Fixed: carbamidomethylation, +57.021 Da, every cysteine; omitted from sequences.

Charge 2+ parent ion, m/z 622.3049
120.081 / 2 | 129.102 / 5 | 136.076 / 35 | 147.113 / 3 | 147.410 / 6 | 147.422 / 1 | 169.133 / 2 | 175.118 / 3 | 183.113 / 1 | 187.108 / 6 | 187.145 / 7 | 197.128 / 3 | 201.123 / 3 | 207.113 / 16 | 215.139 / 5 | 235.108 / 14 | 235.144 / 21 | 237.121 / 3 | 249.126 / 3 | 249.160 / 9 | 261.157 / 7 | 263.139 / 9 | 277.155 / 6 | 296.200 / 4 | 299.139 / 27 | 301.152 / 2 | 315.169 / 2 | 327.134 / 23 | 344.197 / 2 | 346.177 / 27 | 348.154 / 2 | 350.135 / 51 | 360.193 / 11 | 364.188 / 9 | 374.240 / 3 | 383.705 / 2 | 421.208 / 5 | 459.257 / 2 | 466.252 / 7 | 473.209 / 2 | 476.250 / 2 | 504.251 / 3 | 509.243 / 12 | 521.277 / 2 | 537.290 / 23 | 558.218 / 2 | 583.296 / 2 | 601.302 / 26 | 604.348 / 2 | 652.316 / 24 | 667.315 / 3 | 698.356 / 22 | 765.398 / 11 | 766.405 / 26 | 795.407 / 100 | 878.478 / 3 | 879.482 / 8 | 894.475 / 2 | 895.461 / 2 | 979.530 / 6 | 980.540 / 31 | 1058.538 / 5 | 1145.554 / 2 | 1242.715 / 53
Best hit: SFDVPPPPMEK
Estimated confidence: very high
Other candidates: -
Molecular formula: C57H86N12O17S | Calculated monoisotopic mass: 1242.5955 Da | Error: -0.2 ppm | Intensity explained: 34% | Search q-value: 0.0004 | Stretches of unproven order: S1-F2, P8-E10
Peak annotations: 120.081 [imm. F], 129.102 [y1-H2O], 147.113 [y1], 207.113 [a2], 235.108 [b2], 301.152 [y5++], 350.135 [b3], 504.251 [y4], 583.296 [y5-H2O], 601.302 [y5], 698.356 [y6], 795.407 [y7], 894.475 [y8]

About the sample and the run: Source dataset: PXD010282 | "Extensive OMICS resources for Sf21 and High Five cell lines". Species listed for the study: Spodoptera frugiperda and Trichoplusia ni. Sample conditions: strain: High Five; material: cells; extract: tryptic peptides, high pH reversed-phase prefractionated; method: MaxQuant Andromeda peak list, HCD FTMS. Digestion: trypsin. Fragment m/z values are singly charged equivalents where a charge could be assigned, and as recorded otherwise.